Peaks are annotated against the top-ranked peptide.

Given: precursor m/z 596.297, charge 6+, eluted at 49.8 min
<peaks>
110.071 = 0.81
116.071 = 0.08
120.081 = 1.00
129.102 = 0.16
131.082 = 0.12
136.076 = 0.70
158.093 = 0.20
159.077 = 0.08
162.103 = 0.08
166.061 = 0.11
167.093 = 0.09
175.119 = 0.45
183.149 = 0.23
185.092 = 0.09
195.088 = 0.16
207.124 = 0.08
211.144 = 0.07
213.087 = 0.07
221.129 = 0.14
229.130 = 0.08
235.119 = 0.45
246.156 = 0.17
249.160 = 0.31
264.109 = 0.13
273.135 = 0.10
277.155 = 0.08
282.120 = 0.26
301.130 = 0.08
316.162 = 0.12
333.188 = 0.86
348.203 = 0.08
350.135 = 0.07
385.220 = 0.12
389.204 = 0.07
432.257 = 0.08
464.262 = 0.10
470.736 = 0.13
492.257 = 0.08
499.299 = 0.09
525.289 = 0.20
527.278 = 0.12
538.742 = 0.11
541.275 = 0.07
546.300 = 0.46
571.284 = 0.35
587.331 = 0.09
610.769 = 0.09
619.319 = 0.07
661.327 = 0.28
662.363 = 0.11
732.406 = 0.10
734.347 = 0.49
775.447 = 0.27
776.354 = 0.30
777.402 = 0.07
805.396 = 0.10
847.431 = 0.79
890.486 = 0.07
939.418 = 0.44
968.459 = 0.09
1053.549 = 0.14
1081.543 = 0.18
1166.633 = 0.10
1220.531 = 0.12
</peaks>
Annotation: 175.119 y1, 246.156 y2, 333.188 y3, 432.257 y4, 546.300 y6, 661.327 y7, 776.354 y8, 939.418 y9, 538.742 y10++, 1220.531 y12, 610.769 y12++, 277.155 b2, 732.406 b6, 847.431 b7, 1081.543 b9, 541.275 b9++, 158.093 y1-NH3, 229.130 y2-NH3, 316.162 b3-H2O, 249.160 a2, 1053.549 a9, 131.082 internal-SA-CO, 159.077 internal-SA, 167.093 internal-GH-CO, 183.149 internal-PL-CO, 185.092 internal-DP-CO, 195.088 internal-GH, 207.124 internal-PH-CO, 211.144 internal-PL, 213.087 internal-DP, 235.119 internal-PH, 264.109 internal-SGH-H2O, 273.135 internal-HY-CO, 282.120 internal-SGH, 301.130 internal-HY, 348.203 internal-PHL, 350.135 internal-YGE, 385.220 internal-IRD, 492.257 internal-PLSGH, 110.071 immonium H, 120.081 immonium F, 136.076 immonium Y
Possible peptides:
  IYGEIRDPHLKELSQTFDPLSGHYDDGGVSAR [highly likely]
Elemental formula: C157H238N44O52; From protein: Tyrosinase copper-binding domain-containing protein (O3P69_015072, A0AAW0T4A0); Protein's organism: Scylla paramamosain; Neutral mass: 3571.738 Da; Stretches of unproven order: I1-Y2, G3-R6, P8-H9, L10-L20, S21-G22

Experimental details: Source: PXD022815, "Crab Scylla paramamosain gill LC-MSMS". Sample organism: Scylla paramamosain. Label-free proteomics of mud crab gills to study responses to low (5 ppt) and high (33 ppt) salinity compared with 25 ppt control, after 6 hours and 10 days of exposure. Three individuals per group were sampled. Gill proteins extracted with 8 M urea and sonication, cleaned up, separated by SDS-PAGE in five fractions, in-gel trypsin digestion, fractions pooled; C18 nanoLC with 194 min gradient on Orbitrap Fusion Lumos, DDA HCD; MaxQuant LFQ. For digestion, trypsin was used. The mass spectrometer used was Orbitrap Fusion Lumos, with HCD as the fragmentation method.